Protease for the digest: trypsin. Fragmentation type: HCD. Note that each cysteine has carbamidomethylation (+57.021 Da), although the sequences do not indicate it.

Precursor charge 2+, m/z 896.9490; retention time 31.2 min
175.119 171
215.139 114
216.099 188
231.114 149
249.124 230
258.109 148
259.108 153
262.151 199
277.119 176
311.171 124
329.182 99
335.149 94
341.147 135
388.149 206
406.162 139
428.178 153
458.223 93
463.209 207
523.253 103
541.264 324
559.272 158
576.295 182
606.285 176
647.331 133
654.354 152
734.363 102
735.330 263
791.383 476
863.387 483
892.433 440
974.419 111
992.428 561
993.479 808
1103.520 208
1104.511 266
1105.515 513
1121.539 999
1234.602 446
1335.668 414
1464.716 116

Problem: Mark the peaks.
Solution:
175.119: y1 +R
335.149: y2 +C
463.209: y3 +Q
576.295: y4 +I
647.331: y5 +A
734.363: y6 +S
791.383: y7 +G
892.433: y8 +T
993.479: y9 +T
1121.539: y10 +Q
1335.668: y12 +TI
1464.716: y13 +E
329.182: b3 +LSQ
458.223: b4 +E
559.272: b5 +T
1103.520: y10-H2O
1104.511: y10-NH3
311.171: b3-H2O
541.264: b5-H2O
215.139: TI internal
216.099: SQ internal
258.109: QE internal

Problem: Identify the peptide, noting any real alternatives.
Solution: LSQETIQTTGSAIQCR
Confidence: secure, 99%